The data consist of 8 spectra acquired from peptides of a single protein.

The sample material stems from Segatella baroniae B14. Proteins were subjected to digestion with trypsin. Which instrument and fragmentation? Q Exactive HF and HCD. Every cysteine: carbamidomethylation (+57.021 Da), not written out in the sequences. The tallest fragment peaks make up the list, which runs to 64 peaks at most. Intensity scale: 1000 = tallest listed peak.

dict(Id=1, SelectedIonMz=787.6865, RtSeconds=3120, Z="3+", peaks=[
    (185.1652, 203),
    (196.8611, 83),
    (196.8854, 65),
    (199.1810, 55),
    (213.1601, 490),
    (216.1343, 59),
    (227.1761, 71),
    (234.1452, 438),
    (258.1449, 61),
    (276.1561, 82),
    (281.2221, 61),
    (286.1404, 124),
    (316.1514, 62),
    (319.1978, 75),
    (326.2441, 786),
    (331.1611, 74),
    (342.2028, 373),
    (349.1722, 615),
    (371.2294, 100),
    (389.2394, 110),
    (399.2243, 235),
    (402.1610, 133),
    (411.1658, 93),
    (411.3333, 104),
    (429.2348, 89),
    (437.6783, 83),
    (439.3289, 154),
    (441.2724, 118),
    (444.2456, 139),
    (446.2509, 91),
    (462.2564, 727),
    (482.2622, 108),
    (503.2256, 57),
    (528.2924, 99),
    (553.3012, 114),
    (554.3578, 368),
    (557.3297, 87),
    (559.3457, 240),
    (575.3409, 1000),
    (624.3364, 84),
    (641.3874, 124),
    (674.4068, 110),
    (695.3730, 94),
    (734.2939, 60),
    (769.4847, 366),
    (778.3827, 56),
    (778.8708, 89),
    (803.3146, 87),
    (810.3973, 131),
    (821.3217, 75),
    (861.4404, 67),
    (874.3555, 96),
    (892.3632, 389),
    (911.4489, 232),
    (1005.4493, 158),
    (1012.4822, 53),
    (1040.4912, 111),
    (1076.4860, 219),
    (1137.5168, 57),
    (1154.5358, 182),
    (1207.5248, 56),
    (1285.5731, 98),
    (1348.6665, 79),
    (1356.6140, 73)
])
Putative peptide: HYAM(ox)TNSALAMNETDAAAYATK [high]
Annotated peaks:
ion	m/z
y(3)	319.1978
b(7)-H2O++	402.1610
b(7)++	411.1658
b(8)-H2O++	437.6783
y(4)	482.2622
b(9)++	503.2256
y(5)	553.3012
y(6)	624.3364
y(7)	695.3730
b(6)	734.2939
b(7)-H2O	803.3146
y(8)	810.3973
b(7)	821.3217
b(8)-H2O	874.3555
b(8)	892.3632
y(9)	911.4489
b(9)	1005.4493
b(10)-CH4SO	1012.4822
y(10)	1040.4912
b(10)	1076.4860
y(11)-NH3	1137.5168
y(11)	1154.5358
b(11)	1207.5248
y(12)	1285.5731
y(13)	1356.6140

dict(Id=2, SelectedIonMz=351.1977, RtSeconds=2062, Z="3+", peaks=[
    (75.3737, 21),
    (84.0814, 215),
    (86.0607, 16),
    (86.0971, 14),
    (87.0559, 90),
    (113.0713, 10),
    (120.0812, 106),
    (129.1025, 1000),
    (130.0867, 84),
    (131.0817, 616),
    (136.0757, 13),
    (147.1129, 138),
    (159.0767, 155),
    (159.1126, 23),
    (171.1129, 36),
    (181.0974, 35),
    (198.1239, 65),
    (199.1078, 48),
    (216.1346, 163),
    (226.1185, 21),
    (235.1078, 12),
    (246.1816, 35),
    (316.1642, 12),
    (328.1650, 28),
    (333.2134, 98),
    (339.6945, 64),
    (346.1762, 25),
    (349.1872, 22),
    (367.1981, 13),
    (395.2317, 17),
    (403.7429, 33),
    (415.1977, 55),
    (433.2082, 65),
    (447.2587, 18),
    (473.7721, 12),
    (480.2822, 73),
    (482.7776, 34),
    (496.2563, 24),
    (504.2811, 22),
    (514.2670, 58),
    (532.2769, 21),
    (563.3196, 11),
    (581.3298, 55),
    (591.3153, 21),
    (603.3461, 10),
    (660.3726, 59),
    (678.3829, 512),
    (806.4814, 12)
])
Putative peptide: SASKPTFSVK [high]
Annotated peaks:
ion	m/z
imm. K-NH3	84.0814
imm. F	120.0812
y(1)-H2O	129.1025
y(1)-NH3	130.0867
a(2)	131.0817
y(1)	147.1129
b(2)	159.0767
internal-PT-CO	171.1129
internal-PT-H2O	181.0974
internal-SK-H2O	198.1239
internal-PT	199.1078
internal-SK	216.1346
internal-FS	235.1078
y(2)	246.1816
internal-PTF-H2O	328.1650
y(3)	333.2134
y(6)++	339.6945
internal-PTF	346.1762
y(7)-NH3++	395.2317
y(7)++	403.7429
internal-PTFS	433.2082
y(8)++	447.2587
y(9)-H2O++	473.7721
y(4)	480.2822
y(9)++	482.7776
internal-PTFSV	532.2769
y(5)-H2O	563.3196
y(5)	581.3298
y(6)-H2O	660.3726
y(6)	678.3829
y(7)	806.4814

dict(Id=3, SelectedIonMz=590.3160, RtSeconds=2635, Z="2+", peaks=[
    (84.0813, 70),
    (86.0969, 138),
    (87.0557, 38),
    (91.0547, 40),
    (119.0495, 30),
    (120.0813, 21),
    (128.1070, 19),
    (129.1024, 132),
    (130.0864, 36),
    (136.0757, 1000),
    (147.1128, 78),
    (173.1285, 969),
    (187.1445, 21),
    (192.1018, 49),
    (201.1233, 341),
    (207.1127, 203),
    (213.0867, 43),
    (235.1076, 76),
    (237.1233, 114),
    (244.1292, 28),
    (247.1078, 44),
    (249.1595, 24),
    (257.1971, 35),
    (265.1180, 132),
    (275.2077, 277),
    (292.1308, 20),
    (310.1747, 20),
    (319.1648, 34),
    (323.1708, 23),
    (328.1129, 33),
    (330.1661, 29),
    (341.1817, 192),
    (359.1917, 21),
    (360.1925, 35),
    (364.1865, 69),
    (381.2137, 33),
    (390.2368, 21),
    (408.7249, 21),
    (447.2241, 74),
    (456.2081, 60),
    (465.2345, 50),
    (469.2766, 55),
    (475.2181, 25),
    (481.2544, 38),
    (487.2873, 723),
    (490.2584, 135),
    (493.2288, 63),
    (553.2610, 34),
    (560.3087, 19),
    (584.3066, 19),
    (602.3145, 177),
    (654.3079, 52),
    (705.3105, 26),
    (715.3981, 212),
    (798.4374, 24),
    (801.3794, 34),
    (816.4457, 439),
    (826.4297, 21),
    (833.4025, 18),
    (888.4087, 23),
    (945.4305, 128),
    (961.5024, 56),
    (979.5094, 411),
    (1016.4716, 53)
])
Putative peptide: SLYTIDPDKK [high]
Annotated peaks:
ion	m/z
imm. K-NH3	84.0813
imm. L/I	86.0969
y(1)-H2O	129.1024
y(1)-NH3	130.0864
imm. Y	136.0757
y(1)	147.1128
a(2)	173.1285
b(2)	201.1233
internal-DP	213.0867
internal-YT-CO	237.1233
internal-DK	244.1292
internal-YT-H2O	247.1078
y(2)-H2O	257.1971
internal-YT	265.1180
y(2)	275.2077
internal-DPD	328.1129
internal-TID	330.1661
internal-PDK	341.1817
b(3)	364.1865
y(3)	390.2368
y(7)++	408.7249
b(4)-H2O	447.2241
internal-DPDK	456.2081
b(4)	465.2345
y(4)-H2O	469.2766
y(8)-H2O++	481.2544
y(4)	487.2873
y(8)++	490.2584
internal-YTID	493.2288
b(5)-H2O	560.3087
y(5)-H2O	584.3066
y(5)	602.3145
y(6)	715.3981
y(7)-H2O	798.4374
y(7)	816.4457
y(8)-H2O	961.5024
y(8)	979.5094
Likely interfering peptide: YAGSFTGDAYK (2+, m/z 590.27): b(2) 235.1076, b(3) 292.1308, y(2) 310.1747, y(3) 381.2137, y(5) 553.2610, y(6) 654.3079, y(7) 801.3794, y(8) 888.4087, y(9) 945.4305, y(10) 1016.4716

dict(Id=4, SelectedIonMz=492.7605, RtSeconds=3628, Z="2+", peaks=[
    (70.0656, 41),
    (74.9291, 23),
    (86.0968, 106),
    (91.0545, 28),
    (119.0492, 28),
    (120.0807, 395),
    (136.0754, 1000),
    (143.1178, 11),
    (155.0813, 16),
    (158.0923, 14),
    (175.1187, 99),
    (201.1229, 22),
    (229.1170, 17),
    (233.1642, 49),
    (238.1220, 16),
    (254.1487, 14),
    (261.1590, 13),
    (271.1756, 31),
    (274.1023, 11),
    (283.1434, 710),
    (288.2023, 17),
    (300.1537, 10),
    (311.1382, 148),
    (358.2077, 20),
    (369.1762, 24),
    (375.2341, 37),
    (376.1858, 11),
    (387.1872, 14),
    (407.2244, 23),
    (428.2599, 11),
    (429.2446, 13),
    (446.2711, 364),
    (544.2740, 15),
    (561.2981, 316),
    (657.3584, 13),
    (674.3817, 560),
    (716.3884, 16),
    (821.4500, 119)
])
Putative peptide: YFLDASIR [high]
Annotated peaks:
ion	m/z
imm. L/I	86.0968
imm. F	120.0807
imm. Y	136.0754
y(1)-NH3	158.0923
y(1)	175.1187
internal-SI	201.1229
internal-LD	229.1170
internal-FL-CO	233.1642
internal-FL	261.1590
y(2)-NH3	271.1756
internal-DAS	274.1023
a(2)	283.1434
y(2)	288.2023
internal-LDA	300.1537
b(2)	311.1382
y(3)-NH3	358.2077
y(3)	375.2341
internal-FLD	376.1858
internal-LDAS	387.1872
y(4)-H2O	428.2599
y(4)-NH3	429.2446
y(4)	446.2711
y(5)-NH3	544.2740
y(5)	561.2981
y(6)-NH3	657.3584
y(6)	674.3817
y(7)	821.4500

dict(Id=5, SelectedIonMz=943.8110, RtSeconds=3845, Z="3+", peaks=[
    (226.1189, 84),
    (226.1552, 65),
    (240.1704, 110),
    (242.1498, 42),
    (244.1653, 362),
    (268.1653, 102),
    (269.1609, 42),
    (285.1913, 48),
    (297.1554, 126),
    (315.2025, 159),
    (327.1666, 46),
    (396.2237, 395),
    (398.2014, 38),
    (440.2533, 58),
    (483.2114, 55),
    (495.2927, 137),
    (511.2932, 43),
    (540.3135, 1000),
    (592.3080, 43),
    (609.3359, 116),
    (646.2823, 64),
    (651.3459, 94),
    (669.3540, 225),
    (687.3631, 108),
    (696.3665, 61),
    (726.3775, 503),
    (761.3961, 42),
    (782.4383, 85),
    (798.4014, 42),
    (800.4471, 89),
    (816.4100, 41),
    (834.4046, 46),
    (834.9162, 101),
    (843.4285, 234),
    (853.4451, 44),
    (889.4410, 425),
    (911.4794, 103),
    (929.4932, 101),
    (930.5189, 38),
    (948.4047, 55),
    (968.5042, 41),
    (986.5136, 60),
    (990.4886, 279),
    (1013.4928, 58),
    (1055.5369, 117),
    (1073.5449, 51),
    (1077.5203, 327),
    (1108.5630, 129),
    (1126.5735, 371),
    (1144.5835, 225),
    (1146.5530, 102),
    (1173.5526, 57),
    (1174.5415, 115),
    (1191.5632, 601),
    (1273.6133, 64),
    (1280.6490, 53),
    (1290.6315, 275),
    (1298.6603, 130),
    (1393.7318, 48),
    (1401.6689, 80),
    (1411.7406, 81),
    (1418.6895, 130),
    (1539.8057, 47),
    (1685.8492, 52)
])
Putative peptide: IGTSVTGALEGSAPGIQVNSTYGEPGAAPK [high]
Annotated peaks:
ion	m/z
internal-APG	226.1189
y(2)-H2O	226.1552
internal-IQ	242.1498
y(2)	244.1653
internal-PGI	268.1653
internal-PGAA	297.1554
y(3)	315.2025
internal-PGIQ	396.2237
b(5)-H2O	440.2533
internal-PGIQV	495.2927
y(6)	540.3135
internal-PGIQVN	609.3359
y(7)-H2O	651.3459
y(7)	669.3540
b(8)	687.3631
y(8)	726.3775
b(9)-H2O	782.4383
b(9)	800.4471
y(17)-NH3++	834.9162
y(17)++	843.4285
y(9)	889.4410
b(10)-H2O	911.4794
b(10)	929.4932
b(11)-H2O	968.5042
b(11)	986.5136
y(10)	990.4886
b(12)-H2O	1055.5369
b(12)	1073.5449
y(11)	1077.5203
b(13)-H2O	1126.5735
b(13)	1144.5835
y(12)-H2O	1173.5526
y(12)-NH3	1174.5415
y(12)	1191.5632
y(13)-NH3	1273.6133
b(15)-H2O	1280.6490
y(13)	1290.6315
b(15)	1298.6603
b(16)-H2O	1393.7318
y(14)-NH3	1401.6689
b(16)	1411.7406
y(14)	1418.6895
b(17)	1539.8057
y(17)	1685.8492

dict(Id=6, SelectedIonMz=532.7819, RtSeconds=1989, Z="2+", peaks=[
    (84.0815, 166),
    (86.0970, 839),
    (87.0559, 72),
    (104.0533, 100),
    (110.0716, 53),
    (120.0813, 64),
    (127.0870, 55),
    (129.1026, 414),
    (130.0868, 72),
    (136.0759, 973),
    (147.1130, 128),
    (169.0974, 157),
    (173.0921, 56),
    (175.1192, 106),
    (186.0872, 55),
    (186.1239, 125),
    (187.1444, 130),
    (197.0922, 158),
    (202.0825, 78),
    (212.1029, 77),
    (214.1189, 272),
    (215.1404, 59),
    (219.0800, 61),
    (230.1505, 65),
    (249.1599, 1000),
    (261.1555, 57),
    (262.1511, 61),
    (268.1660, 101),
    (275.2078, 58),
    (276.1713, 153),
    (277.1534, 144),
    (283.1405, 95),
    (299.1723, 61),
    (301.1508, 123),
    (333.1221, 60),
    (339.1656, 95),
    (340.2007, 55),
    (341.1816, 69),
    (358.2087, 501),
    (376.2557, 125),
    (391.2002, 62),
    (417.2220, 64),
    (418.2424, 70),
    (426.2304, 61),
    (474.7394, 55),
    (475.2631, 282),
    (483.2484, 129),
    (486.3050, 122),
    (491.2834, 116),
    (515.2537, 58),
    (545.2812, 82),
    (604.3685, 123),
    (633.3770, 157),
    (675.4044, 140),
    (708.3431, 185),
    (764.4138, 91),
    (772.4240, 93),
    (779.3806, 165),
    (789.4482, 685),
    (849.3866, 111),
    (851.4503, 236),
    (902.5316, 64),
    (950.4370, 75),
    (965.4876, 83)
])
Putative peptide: VNSMFKPNK [high]
Annotated peaks:
ion	m/z
imm. K-NH3	84.0815
imm. N	87.0559
imm. M	104.0533
imm. F	120.0813
y(1)-H2O	129.1026
y(1)-NH3	130.0868
y(1)	147.1130
a(2)	186.1239
b(2)-NH3	197.0922
b(2)	214.1189
y(2)	261.1555
b(3)-H2O	283.1405
b(3)	301.1508
internal-NSM	333.1221
y(3)-H2O	340.2007
y(3)-NH3	341.1816
y(3)	358.2087
y(7)-H2O++	417.2220
y(7)++	426.2304
y(8)-NH3++	474.7394
y(8)++	483.2484
y(4)	486.3050
y(5)	633.3770
y(6)	764.4138
y(7)	851.4503
y(8)	965.4876
Likely interfering peptide: YINAIDTKK (2+, m/z 533.30): y(2) 275.2078, b(2) 277.1534, y(3) 376.2557, b(3) 391.2002, y(4) 491.2834, y(5) 604.3685, y(6) 675.4044, y(7) 789.4482, y(8) 902.5316

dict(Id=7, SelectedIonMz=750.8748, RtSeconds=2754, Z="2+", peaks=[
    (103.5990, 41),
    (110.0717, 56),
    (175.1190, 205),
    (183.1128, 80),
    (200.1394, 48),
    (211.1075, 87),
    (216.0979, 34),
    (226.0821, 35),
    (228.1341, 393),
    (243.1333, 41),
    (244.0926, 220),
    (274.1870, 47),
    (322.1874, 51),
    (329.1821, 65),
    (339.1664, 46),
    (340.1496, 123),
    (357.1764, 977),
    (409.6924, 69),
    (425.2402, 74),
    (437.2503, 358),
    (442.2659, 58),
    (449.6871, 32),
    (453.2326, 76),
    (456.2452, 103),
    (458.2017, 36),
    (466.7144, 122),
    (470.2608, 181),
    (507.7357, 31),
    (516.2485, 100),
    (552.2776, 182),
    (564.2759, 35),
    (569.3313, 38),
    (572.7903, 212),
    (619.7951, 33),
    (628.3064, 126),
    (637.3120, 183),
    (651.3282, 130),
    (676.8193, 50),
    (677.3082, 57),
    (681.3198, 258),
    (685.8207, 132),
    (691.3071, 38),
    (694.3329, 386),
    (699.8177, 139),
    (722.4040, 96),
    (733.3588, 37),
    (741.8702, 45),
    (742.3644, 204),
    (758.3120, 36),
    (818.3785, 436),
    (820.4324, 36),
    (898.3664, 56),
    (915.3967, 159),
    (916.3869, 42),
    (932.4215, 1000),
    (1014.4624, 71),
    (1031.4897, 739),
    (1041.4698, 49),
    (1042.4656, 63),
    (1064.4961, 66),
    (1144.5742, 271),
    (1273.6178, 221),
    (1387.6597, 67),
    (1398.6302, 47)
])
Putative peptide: INELVNHEDYVR [high]
Annotated peaks:
ion	m/z
imm. H	110.0717
y(1)	175.1190
a(2)	200.1394
b(2)-NH3	211.1075
internal-NE-CO	216.0979
internal-NE-H2O	226.0821
b(2)	228.1341
internal-EL	243.1333
internal-NE	244.0926
y(2)	274.1870
a(3)	329.1821
b(3)-H2O	339.1664
b(3)-NH3	340.1496
b(3)	357.1764
y(6)++	409.6924
y(3)	437.2503
a(4)	442.2659
b(4)-NH3	453.2326
internal-NELV	456.2452
y(7)-NH3++	458.2017
y(7)++	466.7144
b(4)	470.2608
y(8)-NH3++	507.7357
y(8)++	516.2485
y(4)	552.2776
y(9)-NH3++	564.2759
b(5)	569.3313
y(9)++	572.7903
y(10)-H2O++	628.3064
y(10)++	637.3120
y(5)	681.3198
y(11)-NH3++	685.8207
y(11)++	694.3329
p-H2O++	741.8702
p-NH3++	742.3644
y(6)	818.3785
b(7)	820.4324
y(7)-NH3	915.3967
y(7)	932.4215
y(8)-NH3	1014.4624
y(8)	1031.4897
b(9)	1064.4961
y(9)	1144.5742
y(10)	1273.6178
y(11)	1387.6597

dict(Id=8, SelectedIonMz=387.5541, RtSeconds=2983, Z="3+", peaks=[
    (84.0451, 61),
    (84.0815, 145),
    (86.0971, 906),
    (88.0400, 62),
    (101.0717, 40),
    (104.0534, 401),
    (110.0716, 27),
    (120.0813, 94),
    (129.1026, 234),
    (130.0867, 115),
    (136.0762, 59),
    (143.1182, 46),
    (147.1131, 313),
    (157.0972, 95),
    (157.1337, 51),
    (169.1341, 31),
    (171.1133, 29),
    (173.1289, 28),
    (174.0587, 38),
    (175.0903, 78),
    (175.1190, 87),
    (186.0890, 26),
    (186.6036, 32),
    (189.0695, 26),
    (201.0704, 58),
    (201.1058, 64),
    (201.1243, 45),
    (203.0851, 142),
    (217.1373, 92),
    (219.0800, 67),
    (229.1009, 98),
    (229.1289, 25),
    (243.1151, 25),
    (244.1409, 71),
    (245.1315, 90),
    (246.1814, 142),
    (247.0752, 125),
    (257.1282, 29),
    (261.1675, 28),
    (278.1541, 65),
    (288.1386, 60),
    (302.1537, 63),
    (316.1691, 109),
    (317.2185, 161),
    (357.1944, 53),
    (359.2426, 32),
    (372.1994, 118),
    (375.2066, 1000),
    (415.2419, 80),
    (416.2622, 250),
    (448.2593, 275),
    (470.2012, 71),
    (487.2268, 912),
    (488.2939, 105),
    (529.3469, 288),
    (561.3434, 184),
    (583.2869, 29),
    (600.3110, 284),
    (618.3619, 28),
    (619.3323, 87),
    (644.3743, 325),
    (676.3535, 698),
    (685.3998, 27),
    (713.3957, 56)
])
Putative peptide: RSQDLLMAVK [high]
Annotated peaks:
ion	m/z
imm. Q-NH3	84.0451
imm. K-NH3	84.0815
imm. L/I	86.0971
imm. D	88.0400
imm. Q	101.0717
imm. M	104.0534
y(1)-H2O	129.1026
y(1)-NH3	130.0867
internal-AV-CO	143.1182
y(1)	147.1131
internal-AV	171.1133
internal-MA-CO	175.0903
b(3)++	186.6036
internal-MA	203.0851
internal-LM-CO	217.1373
b(2)	244.1409
internal-LM	245.1315
y(2)	246.1814
internal-MAV	302.1537
internal-LMA	316.1691
y(3)	317.2185
b(3)	372.1994
y(4)	448.2593
b(4)-NH3	470.2012
b(4)	487.2268
y(5)	561.3434
b(5)-NH3	583.2869
b(5)	600.3110
a(6)	685.3998
b(6)	713.3957
Likely interfering peptide: MDLGIAR (2+, m/z 388.21): y(1) 175.1190, b(2) 247.0752, y(3) 359.2426, y(4) 416.2622, y(5) 529.3469, y(6) 644.3743

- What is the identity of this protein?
  Putative RagA protein (PBR_0001, D8DXH1).

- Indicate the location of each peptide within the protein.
  IGTSVTGALEGSAPGIQVNSTYGEPGAAPK (126-155), SASKPTFSVK (231-240), HYAMTNSALAMNETDAAAYATK (271-292), VNSMFKPNK (382-390), YFLDASIR (617-624), RSQDLLMAVK (739-748), INELVNHEDYVR (807-818), SLYTIDPDKK (848-857).

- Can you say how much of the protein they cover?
  Together they cover 111 out of 943 residues (12%).